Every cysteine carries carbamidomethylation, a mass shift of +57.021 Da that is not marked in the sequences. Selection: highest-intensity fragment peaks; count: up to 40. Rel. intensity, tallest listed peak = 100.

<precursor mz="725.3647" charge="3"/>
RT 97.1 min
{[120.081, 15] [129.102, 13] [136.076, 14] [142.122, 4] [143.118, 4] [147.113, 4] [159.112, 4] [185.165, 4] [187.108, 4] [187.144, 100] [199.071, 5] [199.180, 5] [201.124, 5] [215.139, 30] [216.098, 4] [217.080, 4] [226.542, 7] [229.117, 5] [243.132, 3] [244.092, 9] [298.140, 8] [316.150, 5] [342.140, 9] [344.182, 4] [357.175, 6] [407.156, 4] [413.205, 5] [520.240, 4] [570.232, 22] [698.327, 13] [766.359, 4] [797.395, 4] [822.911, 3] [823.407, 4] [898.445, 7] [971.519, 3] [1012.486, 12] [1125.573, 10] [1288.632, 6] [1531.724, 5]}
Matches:
1) TIESVIDQYLNTVKPMHDA | near certain
Modifications: none
Calculated mass: 2173.0725 Da
Cleavages seen: 12 of 18
Protein's organism: Fervidobacterium pennivorans
Cleavage: one end was not made by the enzyme
Residues the ladder does not order: T1-I2, S4-V5, D7-Q8, P15-M16, H17-A19
Assignments: immonium Y (136.076), int SV-CO (159.112), int SV (187.108), a2 (187.144), int ES-H2O (199.071), int TV (201.124), b2 (215.139), int NT (216.098), int ES (217.080), int ID (229.117), int IE (243.132), int DQ (244.092), int ESV-H2O (298.140), int ESV (316.150), y3 (342.140), b3 (344.182), int IDQ (357.175), int DQY (407.156), b4-H2O (413.205), int IDQY (520.240), y5 (570.232), y6 (698.327), y13^2+ (766.359), y7 (797.395), y14^2+ (822.911), y14^2+ isotope (823.407), y8 (898.445), y9 (1012.486), y10 (1125.573), y11 (1288.632), y13 (1531.724)

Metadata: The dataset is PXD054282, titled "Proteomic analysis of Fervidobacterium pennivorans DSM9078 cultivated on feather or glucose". Sample species: Fervidobacterium pennivorans DSM 9078. Recorded for this sample: strain: DSM 9078; genome: CP003260. The enzyme used for digestion was trypsin. Data were collected on Orbitrap Exploris 480.